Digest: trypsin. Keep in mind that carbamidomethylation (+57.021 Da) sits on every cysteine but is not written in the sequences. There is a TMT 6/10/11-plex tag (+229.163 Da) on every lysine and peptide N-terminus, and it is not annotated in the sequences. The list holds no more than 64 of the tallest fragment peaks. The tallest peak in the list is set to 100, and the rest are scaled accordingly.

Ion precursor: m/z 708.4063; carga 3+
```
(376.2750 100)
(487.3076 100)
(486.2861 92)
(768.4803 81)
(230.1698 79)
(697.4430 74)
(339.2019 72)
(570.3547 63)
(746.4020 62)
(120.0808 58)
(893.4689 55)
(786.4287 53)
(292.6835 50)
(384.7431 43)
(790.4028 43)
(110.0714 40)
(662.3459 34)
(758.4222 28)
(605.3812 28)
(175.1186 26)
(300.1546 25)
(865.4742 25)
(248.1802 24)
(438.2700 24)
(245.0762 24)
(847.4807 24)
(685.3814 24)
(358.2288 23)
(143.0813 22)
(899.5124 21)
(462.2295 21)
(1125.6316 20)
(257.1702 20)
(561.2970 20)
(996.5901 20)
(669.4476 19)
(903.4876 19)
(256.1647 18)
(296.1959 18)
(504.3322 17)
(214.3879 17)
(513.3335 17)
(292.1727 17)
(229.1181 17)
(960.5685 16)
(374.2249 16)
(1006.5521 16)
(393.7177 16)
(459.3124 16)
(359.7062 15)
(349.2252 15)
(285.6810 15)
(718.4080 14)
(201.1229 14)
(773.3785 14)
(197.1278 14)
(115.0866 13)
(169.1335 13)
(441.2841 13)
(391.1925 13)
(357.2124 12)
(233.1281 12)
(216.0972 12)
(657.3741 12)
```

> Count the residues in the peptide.
16 residues in total.

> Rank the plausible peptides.
GSLPIALDEVITDGHK
Confidence: 99%
Could also be: none in contention

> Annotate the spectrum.
m/z 376.2750: y1+
m/z 487.3076: b3+
m/z 768.4803: b6+
m/z 230.1698: whole tag
m/z 697.4430: b5+
m/z 570.3547: y3+
m/z 786.4287: y5+
m/z 110.0714: imm(H)
m/z 300.1546: internal-ALD
m/z 865.4742: b15-H2O++
m/z 685.3814: y4+
m/z 899.5124: y6+
m/z 1125.6316: b9+
m/z 257.1702: y2++
m/z 996.5901: b8+
m/z 669.4476: a5+
m/z 513.3335: y2+
m/z 374.2249: b2+
m/z 393.7177: y5++
m/z 459.3124: a3+
m/z 285.6810: y3++
Apparently also in the isolation window: QQPYFLNTLQTVASER (3+, m/z 708.71): y1+ 175.1186, y3+ 391.1925, y4+ 462.2295, b2+ 486.2861, y5+ 561.2970, y6+ 662.3459, b4+ 746.4020, y7+ 790.4028, b5+ 893.4689, y8+ 903.4876, b6+ 1006.5521